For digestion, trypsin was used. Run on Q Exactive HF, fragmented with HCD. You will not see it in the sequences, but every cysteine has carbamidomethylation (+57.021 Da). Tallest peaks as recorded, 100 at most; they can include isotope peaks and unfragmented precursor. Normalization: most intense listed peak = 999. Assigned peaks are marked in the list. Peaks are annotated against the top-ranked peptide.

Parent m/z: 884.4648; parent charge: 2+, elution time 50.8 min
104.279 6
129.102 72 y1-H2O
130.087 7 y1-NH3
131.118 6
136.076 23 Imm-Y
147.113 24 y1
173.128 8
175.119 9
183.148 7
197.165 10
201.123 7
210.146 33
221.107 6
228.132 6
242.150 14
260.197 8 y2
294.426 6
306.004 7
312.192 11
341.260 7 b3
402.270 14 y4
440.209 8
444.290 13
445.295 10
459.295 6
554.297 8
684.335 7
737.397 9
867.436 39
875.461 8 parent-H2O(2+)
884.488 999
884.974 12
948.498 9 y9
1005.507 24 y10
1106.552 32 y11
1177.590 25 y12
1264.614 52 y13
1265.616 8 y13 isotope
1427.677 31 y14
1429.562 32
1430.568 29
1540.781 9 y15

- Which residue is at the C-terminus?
  Lysine, written K.

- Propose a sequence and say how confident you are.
  KVLYSATGSACIDAAIK (0.99)

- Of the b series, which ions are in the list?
  b3.